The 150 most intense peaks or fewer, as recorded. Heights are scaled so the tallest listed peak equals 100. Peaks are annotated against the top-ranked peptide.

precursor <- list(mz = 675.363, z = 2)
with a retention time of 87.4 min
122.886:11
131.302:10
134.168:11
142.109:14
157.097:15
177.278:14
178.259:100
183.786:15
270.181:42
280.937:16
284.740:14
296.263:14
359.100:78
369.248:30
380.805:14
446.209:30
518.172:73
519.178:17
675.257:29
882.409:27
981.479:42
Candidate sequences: not identified
Neutral mass: 1348.711 Da

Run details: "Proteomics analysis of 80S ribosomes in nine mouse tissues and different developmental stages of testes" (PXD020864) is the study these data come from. The sample derives from Mus musculus. Proteins were digested with trypsin. MS instrument: Orbitrap Fusion Lumos | fragmentation: HCD.